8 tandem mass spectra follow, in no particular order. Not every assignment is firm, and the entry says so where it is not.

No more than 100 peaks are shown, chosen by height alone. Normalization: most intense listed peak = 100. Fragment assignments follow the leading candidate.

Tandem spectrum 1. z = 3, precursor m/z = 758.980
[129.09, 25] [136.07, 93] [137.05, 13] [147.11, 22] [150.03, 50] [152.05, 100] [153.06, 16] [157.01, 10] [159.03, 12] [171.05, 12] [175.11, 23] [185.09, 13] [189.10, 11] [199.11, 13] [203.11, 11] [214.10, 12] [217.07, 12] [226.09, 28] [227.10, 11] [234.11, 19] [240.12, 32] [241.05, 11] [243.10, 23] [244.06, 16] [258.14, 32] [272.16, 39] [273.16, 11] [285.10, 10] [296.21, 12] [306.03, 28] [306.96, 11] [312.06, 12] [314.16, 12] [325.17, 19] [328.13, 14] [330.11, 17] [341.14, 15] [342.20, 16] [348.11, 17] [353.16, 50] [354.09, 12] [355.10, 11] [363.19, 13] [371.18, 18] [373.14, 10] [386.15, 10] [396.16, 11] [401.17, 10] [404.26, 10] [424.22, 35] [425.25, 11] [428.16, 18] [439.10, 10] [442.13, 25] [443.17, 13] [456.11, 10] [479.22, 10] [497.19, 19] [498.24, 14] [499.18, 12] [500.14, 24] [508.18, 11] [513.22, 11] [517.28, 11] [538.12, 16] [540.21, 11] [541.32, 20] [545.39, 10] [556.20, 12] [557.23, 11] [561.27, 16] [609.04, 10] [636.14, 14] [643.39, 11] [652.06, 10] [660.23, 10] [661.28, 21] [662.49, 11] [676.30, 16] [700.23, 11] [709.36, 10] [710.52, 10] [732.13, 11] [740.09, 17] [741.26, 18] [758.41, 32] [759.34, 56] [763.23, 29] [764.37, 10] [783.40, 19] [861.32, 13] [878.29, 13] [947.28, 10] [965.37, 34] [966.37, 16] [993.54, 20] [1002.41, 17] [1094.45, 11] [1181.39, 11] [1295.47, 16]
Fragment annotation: 147.11 = y1 +K | 234.11 = y2 +S | 363.19 = y3 +E | 861.32 = y7 | 258.14 = b2 +EQ | 371.18 = b3 +L | 442.13 = b4 +A | 541.32 = b5 +V | 783.40 = b7 +NQ | 129.09 = y1-H2O | 561.27 = y5-H3PO4 | 676.30 = y6-H3PO4 | 763.23 = y7-H3PO4 | 878.29 = y8-H3PO4 | 965.37 = y9-H3PO4 | 1094.45 = y10-H3PO4 | 1181.39 = y11-H3PO4 | 1295.47 = y12-H3PO4 | 240.12 = b2-H2O | 353.16 = b3-H2O | 424.22 = b4-H2O | 354.09 = b3-H2O isotope | 764.37 = y7-H3PO4 isotope | 966.37 = y9-H3PO4 isotope
Peptide: EQLAVNQVNSESDSDS[+79.9663]EESK
Estimated probability: 85%
Also possible: EQLAVNQVNSESDSDSEES[+79.9663]K 5%
The site of the modification is ambiguous.
Elemental formula: C86H140N25O45P
Theoretical neutral mass: 2273.9173 Da
Intensity explained: 28%
Bond coverage: 9 of 19
Taxon: Mus musculus

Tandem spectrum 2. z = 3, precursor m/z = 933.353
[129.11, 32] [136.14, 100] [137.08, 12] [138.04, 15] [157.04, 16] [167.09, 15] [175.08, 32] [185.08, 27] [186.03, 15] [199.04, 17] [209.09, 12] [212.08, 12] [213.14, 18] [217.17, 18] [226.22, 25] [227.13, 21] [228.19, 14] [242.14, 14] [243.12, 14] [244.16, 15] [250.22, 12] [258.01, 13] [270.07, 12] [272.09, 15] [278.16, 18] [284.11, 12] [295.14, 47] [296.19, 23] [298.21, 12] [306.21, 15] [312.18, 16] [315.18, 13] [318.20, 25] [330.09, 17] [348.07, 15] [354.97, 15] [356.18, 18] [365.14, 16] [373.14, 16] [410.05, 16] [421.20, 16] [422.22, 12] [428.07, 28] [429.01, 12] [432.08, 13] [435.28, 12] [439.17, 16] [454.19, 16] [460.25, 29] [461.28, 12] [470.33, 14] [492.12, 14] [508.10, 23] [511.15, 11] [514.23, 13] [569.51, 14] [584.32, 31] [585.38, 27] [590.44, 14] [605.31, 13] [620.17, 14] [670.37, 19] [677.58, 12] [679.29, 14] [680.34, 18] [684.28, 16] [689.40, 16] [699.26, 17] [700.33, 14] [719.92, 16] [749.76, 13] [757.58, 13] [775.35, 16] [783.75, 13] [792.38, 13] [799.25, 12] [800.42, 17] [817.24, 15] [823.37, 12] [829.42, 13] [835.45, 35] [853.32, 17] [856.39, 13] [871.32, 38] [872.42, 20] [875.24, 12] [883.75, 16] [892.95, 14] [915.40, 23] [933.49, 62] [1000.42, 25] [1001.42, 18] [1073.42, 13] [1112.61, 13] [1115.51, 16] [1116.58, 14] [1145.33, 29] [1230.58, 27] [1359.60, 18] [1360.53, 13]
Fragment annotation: none made
Peptide: unassigned

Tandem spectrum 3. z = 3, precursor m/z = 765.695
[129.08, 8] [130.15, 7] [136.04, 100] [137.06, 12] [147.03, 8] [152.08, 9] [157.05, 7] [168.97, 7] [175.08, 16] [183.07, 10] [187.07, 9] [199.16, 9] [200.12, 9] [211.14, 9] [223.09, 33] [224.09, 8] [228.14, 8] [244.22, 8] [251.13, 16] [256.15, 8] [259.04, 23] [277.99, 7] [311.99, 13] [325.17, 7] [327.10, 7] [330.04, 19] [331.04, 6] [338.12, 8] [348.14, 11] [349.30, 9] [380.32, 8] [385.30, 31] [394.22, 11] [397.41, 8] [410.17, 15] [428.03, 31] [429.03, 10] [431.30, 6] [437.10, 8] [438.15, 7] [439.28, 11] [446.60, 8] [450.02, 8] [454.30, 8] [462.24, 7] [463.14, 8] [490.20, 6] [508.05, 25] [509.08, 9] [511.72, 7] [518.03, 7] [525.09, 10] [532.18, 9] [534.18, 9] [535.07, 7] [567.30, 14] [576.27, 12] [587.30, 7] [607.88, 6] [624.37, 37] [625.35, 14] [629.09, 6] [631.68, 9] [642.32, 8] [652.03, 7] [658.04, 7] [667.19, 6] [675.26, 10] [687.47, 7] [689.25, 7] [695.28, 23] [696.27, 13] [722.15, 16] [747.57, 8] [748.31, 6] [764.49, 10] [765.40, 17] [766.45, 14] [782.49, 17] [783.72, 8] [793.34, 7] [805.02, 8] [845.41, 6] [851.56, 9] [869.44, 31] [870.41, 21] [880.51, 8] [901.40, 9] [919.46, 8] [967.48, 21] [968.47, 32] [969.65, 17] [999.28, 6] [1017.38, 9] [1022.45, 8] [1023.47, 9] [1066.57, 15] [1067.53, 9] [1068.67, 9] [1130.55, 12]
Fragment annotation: 175.08 = y1 +R | 385.30 = y3 +PI | 793.34 = y7 | 397.41 = y7++ | 967.48 = y9 +SS | 1066.57 = y10 +V | 1023.47 = y19++ | 251.13 = b2 +SY | 338.12 = b3 +S | 439.28 = b4 +T | 1017.38 = b9 | 1130.55 = b10 +I | 454.30 = y4-H3PO4 | 567.30 = y5-H3PO4 | 624.37 = y6-H3PO4 | 782.49 = y8-H3PO4 | 869.44 = y9-H3PO4 | 675.26 = b6-H2O | 919.46 = b9-H3PO4 | 223.09 = a2 | 136.04 = Imm-Y | 625.35 = y6-H3PO4 isotope | 870.41 = y9-H3PO4 isotope | 1067.53 = y10 isotope
Peptide: SYSTSS[+79.9663]PINIVVSSAGLS[+79.9663]PIR
Estimated probability: 45%
Also possible: SYSTS[+79.9663]SPINIVVSSAGLS[+79.9663]PIR 30%; SYST[+79.9663]SSPINIVVSSAGLS[+79.9663]PIR 15%; SYS[+79.9663]TSSPINIVVSSAGLS[+79.9663]PIR 5%
The site of the modification is ambiguous.
Taxon: Mus musculus

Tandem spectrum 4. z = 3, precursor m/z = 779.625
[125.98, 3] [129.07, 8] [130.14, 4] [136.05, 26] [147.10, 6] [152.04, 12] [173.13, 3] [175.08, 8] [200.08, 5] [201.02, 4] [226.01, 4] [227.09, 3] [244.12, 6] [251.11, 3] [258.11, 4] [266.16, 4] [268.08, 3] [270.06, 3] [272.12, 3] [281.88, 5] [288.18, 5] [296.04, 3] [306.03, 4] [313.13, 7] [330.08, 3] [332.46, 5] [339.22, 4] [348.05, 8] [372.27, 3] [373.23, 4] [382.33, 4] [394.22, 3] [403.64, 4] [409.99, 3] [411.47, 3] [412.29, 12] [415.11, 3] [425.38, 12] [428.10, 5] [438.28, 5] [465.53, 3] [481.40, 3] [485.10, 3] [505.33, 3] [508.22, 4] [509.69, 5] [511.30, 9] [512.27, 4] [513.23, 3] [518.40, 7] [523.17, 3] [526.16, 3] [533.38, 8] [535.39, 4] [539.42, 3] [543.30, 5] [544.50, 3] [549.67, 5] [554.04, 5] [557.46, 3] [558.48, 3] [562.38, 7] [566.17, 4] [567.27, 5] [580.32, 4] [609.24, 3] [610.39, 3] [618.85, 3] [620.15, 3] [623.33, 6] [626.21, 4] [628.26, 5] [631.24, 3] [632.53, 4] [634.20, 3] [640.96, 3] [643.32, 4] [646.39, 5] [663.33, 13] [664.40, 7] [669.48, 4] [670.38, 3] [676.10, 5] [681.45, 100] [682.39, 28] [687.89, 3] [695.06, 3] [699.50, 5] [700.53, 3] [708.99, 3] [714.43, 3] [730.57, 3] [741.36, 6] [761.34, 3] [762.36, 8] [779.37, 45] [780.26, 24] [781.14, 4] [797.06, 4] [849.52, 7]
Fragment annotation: 175.08 = y1 +R | 288.18 = y2 +I | 562.38 = y4 +HH | 663.33 = y5 +T | 762.36 = y6 +V | 849.52 = y7 +S | 415.11 = b3 +REE | 543.30 = b4 +Q | 129.07 = a1 | 425.38 = y3 or y7++ | 664.40 = y5 isotope
Peptide: REEQT[+79.9663]DT[+79.9663]S[+79.9663]DGESVTHHIR
Estimated probability: 80%
Also possible: REEQT[+79.9663]DTS[+79.9663]DGES[+79.9663]VTHHIR 10%; REEQT[+79.9663]DT[+79.9663]SDGES[+79.9663]VTHHIR 5%
The site of the modification is ambiguous.
Taxon: Mus musculus

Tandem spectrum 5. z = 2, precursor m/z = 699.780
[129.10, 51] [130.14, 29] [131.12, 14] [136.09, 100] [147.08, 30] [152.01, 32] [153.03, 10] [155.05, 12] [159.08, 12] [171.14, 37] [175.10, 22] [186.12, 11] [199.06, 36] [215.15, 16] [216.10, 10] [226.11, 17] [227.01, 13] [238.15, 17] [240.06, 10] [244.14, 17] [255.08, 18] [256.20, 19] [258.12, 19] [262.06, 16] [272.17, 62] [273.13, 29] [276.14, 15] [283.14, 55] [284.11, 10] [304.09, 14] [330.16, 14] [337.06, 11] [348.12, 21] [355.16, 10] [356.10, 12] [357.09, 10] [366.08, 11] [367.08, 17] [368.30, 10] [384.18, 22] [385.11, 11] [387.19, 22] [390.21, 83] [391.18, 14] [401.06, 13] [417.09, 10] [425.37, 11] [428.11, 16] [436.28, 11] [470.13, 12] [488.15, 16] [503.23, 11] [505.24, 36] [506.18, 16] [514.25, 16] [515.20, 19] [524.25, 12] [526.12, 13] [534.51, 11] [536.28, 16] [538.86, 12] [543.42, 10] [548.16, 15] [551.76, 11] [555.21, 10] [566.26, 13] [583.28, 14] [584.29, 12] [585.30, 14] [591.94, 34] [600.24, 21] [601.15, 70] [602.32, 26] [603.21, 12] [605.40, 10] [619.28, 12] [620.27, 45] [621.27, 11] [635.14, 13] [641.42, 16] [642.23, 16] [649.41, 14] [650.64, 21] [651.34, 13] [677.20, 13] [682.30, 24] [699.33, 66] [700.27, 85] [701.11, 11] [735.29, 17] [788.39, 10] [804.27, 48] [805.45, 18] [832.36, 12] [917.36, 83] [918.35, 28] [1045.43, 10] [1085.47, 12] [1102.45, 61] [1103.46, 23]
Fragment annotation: none made
Peptide: none found

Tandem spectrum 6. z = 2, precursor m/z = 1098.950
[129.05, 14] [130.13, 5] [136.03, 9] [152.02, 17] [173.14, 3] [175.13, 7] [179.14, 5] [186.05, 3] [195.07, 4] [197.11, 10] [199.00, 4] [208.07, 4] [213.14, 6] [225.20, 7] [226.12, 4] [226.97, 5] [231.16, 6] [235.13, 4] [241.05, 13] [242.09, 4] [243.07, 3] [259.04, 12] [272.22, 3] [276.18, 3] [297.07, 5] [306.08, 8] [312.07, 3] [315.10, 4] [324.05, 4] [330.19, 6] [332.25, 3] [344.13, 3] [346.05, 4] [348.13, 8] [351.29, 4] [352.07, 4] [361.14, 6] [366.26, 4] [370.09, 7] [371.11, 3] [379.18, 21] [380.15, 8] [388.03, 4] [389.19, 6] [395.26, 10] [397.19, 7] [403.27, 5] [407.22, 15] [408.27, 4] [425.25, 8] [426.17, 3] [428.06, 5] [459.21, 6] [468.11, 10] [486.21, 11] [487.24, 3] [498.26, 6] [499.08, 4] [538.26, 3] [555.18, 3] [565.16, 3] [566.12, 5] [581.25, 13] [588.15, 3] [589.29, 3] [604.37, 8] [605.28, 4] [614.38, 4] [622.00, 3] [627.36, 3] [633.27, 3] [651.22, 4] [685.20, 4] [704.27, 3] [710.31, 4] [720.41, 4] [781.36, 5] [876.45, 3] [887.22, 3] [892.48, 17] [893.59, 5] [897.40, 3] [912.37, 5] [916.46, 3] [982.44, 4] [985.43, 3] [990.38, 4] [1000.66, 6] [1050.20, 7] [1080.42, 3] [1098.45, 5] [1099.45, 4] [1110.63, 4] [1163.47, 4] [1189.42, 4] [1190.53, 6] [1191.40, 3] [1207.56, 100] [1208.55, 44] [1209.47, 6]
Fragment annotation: 175.13 = y1 +R | 395.26 = y3 +GY | 581.25 = y5 +GE | 710.31 = y6 +E | 781.36 = y7 +A | 912.37 = y8 +M | 1207.56 = y11 +PPT | 604.37 = y11++ | 425.25 = b4 | 990.38 = b9 | 1190.53 = y11-NH3 | 407.22 = b4-H2O | 633.27 = b6-H2O | 720.41 = b7-H3PO4 | 892.48 = b9-H3PO4 | 173.14 = a2 | 397.19 = a4 | 136.03 = Imm-Y | 408.27 = b4-H2O isotope | 426.17 = b4 isotope | 893.59 = b9-H3PO4 isotope | 1191.40 = y11-NH3 isotope | 1208.55 = y11 isotope
Peptide: SISHPES[+79.9663]GDPPTMAEGEGYR
Estimated probability: 95%
Elemental formula: C88H134N25O37PS
Theoretical neutral mass: 2195.8831 Da
Intensity explained: 42%
Bond coverage: 8 of 19
Taxon: Mus musculus

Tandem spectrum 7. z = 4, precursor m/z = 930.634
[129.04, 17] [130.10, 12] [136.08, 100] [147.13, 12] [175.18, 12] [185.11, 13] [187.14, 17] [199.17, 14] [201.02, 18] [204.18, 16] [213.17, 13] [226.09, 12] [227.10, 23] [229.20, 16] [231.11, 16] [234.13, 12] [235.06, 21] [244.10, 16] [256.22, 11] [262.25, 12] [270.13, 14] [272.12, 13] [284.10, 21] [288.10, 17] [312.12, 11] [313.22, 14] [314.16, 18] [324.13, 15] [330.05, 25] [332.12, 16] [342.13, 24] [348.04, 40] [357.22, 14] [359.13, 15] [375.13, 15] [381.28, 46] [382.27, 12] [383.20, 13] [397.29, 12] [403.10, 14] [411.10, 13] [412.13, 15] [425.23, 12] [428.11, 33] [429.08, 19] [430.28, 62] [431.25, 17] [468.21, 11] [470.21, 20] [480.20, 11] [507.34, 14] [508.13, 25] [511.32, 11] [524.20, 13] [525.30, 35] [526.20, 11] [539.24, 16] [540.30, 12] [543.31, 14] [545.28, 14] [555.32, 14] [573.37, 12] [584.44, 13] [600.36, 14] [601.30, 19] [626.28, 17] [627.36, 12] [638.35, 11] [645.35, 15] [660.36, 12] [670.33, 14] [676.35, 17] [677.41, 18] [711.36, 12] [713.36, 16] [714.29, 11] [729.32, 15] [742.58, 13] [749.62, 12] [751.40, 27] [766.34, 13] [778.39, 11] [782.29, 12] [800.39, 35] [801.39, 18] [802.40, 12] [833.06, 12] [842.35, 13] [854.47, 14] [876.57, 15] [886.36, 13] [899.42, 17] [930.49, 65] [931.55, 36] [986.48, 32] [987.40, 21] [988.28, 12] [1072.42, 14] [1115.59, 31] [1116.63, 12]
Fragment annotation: none made
Peptide: not identified

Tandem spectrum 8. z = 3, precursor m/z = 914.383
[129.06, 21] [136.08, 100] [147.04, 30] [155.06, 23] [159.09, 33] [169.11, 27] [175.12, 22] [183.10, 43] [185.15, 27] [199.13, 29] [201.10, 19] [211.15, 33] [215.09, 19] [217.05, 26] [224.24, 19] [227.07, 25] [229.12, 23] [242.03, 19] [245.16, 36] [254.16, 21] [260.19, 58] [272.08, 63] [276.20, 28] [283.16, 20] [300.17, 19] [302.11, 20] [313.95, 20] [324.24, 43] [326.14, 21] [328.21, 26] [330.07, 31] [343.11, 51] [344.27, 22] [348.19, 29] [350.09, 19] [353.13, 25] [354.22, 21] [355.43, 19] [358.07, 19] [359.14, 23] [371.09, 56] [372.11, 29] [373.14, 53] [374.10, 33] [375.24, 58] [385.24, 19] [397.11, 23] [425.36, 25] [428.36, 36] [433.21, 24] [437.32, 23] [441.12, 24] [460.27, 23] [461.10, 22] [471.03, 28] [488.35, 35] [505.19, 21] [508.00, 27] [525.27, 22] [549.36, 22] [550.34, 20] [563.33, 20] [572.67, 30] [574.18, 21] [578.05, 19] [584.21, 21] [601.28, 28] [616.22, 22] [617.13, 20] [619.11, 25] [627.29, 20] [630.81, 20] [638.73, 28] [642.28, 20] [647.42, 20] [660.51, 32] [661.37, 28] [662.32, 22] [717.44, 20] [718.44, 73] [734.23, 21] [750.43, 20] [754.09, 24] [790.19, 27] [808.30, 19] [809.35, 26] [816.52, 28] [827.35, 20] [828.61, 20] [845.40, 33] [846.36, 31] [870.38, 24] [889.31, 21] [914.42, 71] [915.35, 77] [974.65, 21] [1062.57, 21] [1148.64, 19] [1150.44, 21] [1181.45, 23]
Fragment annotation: 147.04 = y1 +K | 260.19 = y2 +L | 375.24 = y3 +D | 488.35 = y4 +I | 845.40 = y7 +EDI | 1148.64 = y10 +SSE | 870.38 = y15++ | 1150.44 = b11 | 129.06 = y1-H2O | 353.13 = b4-H3PO4 | 808.30 = b9-H3PO4 | 647.42 = b13-H3PO4++ | 159.09 = a2
Peptide: EGS[+79.9663]PGSGSS[+79.9663]PFQLMASSEEDIIDLK
Estimated probability: 50%
Also possible: EGS[+79.9663]PGSGS[+79.9663]SPFQLMASSEEDIIDLK 20%; EGSPGSGS[+79.9663]S[+79.9663]PFQLMASSEEDIIDLK 10%; EGS[+79.9663]PGS[+79.9663]GSSPFQLMASSEEDIIDLK 5%
The site of the modification is ambiguous.
Taxon: Mus musculus

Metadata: Derived from Mus musculus. Spectra from Orbitrap Fusion Lumos. Fragment tolerance: 0.5 m/z.